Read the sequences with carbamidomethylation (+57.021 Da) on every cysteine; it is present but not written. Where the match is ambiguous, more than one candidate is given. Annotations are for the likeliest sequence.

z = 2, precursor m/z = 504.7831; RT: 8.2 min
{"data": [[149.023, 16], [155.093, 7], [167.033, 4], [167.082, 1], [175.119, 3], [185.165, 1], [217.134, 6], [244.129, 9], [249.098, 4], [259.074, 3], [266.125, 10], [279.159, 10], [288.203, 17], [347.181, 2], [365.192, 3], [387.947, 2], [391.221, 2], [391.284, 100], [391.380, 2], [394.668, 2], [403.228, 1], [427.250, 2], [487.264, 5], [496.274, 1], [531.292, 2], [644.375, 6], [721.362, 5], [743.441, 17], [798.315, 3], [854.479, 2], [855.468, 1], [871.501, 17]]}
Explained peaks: y1 +R (175.119), y2 +L (288.203), y3 +D (403.228), y4 +Q (531.292), y5 +L (644.375), y6 +V (743.441), y7 +Q (871.501), b2 +HQ (266.125), b3 +V (365.192), b6 +LQD (721.362), y7-NH3 (854.479), y7-H2O++ (427.250), b2-NH3 (249.098), b3-H2O (347.181), p-NH3++ (496.274)
Sequence: HQVLQDLR
Confidence: 99%
Mods: none | Theoretical neutral mass: 1007.5512 Da | Matched intensity: 34% | Species: Homo sapiens | Precursor neutral mass: 1007.552 Da | Peptide ends: one end was not made by the enzyme | Order taken from the database: none

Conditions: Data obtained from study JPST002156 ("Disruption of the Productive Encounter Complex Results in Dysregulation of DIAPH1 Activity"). The biological material was derived from Homo sapiens. Recorded for this sample: material: recombinant DIAPH1 DID-DAD protein complex; treatment: cross-linker BS3 (bis(sulfosuccinimidyl)suberate); extract: SDS-PAGE band, in-gel trypsin digest. The protease here was trypsin. For these measurements the instrument was LTQ Orbitrap Velos and fragmentation was done by HCD.